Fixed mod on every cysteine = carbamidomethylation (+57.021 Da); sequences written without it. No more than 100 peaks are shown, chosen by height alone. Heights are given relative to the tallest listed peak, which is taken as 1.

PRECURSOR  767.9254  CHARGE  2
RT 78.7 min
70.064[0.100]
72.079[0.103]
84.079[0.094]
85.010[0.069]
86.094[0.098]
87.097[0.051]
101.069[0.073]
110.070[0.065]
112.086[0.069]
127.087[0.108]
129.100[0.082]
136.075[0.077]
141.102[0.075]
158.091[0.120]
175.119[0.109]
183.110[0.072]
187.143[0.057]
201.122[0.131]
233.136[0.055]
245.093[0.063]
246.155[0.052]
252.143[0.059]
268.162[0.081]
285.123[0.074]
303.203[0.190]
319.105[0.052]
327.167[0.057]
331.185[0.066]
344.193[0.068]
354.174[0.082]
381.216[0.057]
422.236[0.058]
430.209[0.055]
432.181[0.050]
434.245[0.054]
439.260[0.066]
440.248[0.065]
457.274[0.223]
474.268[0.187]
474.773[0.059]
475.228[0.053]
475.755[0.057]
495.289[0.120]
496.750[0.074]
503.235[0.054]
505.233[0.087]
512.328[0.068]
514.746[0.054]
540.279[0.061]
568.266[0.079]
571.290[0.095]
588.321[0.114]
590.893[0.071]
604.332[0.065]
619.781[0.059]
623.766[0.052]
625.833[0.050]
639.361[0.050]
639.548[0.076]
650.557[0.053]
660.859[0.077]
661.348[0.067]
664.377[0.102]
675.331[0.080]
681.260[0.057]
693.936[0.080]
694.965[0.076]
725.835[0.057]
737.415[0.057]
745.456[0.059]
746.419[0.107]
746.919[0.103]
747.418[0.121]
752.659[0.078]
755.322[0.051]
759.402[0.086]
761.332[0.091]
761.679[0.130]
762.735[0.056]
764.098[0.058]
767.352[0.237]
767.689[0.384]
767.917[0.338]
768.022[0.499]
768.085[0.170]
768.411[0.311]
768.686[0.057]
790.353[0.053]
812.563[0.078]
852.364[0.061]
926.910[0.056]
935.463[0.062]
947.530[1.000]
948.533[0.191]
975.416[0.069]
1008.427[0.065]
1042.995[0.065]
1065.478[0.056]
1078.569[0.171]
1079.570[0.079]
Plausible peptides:
  ITAK(carb)MPSVLAAYAR - very low
Explained peaks:
  947.53 y9
  457.27 b4
  948.53 y9 isotope
  474.27 y9++
  1078.57 y10
  158.09 y1-NH3
  588.32 b5
  175.12 y1
  746.42 y7-NH3
  72.08 immonium V
  664.38 y6
  70.06 immonium P
  86.09 immonium L/I
  571.29 b5-NH3
  759.40 prec-NH3++
  268.16 b3-H2O
  1079.57 y10 isotope
  660.86 y12++
  136.08 immonium Y
  112.09 immonium R-NH3
  344.19 internal TAK(carb)
  439.26 b4-H2O
  440.25 b4-NH3
  474.77 y9++ isotope
  187.14 a2
  246.16 y2

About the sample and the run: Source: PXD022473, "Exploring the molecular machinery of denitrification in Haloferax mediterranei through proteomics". Sampled organism(s): Haloferax mediterranei ATCC 33500. The sample: strain: R-4 (ATCC 33500); material: membrane fraction (detergent micelles); genotype: wild type; treatment: anaerobic with 50 mM nitrate (denitrifying); time: 6 days anaerobic incubation; medium: 20% salt water with 0.5% yeast extract; extract: Triton X-100 solubilised membrane proteins; method: reversed-phase peptide LC, positive ESI QTOF, Auto MS/MS. The proteins had been digested by trypsin. The experiment used CID for fragmentation.